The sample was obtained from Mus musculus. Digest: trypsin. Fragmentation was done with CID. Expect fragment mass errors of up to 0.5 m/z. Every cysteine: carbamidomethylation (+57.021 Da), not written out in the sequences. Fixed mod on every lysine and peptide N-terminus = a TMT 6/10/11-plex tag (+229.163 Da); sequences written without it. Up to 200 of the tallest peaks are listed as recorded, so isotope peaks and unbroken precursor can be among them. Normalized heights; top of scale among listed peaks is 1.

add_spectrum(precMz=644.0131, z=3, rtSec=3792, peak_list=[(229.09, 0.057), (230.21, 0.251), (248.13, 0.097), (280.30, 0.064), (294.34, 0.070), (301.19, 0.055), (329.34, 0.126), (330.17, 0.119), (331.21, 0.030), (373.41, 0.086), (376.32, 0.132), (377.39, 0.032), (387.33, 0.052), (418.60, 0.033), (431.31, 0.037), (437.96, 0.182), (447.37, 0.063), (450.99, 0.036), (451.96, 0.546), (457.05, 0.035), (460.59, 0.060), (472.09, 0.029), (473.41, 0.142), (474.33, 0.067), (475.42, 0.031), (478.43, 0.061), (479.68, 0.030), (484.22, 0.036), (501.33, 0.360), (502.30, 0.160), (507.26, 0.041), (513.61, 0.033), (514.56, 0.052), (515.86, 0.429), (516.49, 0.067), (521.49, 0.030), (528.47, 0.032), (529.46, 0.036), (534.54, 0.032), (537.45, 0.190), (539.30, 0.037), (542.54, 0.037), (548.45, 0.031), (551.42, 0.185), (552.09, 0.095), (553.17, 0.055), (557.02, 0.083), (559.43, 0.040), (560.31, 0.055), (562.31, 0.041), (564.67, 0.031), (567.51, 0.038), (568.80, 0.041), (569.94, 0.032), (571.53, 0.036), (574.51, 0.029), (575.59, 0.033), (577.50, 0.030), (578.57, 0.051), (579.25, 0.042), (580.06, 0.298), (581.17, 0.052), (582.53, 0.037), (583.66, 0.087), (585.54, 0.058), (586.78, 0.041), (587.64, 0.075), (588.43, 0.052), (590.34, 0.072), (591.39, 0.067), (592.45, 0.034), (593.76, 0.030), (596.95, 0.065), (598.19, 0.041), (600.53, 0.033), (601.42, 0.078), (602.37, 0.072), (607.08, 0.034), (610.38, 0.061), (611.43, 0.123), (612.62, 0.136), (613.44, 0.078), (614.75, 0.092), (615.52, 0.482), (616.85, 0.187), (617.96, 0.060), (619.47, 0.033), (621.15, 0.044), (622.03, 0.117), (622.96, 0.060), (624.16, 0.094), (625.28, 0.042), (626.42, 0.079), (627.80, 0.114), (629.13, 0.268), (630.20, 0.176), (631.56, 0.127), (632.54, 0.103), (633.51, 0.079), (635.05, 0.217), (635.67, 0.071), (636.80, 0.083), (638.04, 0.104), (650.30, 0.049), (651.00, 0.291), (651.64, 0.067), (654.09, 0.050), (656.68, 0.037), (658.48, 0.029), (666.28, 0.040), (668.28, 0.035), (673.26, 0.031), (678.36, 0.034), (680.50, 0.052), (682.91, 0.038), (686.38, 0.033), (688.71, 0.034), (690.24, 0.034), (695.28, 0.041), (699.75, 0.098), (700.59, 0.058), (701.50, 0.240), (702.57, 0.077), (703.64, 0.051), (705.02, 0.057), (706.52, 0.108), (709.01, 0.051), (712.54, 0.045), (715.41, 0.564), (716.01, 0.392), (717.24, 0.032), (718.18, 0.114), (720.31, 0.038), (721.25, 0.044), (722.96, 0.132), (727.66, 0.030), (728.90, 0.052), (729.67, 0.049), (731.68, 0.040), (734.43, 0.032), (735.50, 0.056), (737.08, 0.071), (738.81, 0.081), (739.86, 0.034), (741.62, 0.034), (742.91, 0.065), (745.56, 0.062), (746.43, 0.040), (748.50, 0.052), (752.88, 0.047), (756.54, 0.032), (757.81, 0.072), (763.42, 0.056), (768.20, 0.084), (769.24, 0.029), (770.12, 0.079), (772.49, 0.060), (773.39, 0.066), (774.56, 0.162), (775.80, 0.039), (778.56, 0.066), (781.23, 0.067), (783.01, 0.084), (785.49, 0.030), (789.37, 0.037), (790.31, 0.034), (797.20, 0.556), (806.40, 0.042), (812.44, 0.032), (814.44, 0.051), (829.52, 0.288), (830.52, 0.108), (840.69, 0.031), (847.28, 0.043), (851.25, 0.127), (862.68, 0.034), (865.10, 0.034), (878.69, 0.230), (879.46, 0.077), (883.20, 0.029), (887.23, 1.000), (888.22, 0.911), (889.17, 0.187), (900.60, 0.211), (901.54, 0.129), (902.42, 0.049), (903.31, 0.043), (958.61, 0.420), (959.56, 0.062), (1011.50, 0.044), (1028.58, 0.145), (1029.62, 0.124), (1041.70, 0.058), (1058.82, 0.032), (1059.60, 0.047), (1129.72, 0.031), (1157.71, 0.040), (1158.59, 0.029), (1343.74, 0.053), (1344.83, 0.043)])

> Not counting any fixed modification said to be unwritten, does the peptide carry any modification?
No modifications to list.

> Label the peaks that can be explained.
501.33 y3, 701.50 y5, 772.49 y6, 829.52 y7, 900.60 y8, 1028.58 y9, 1157.71 y10, 1343.74 y11, 451.96 b3^2, 515.86 b4^2, 551.42 b5^2, 580.06 b6^2, 615.52 b7^2, 651.00 b8^2, 715.41 b9^2, 797.20 b10^2, 878.69 b11^2, 706.52 b9-H2O^2, 502.30 y3 isotope, 702.57 y5 isotope, 830.52 y7 isotope, 901.54 y8 isotope, 1158.59 y10 isotope, 1344.83 y11 isotope

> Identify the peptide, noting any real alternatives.
#1 KWEQAGAAEYYR - 0.99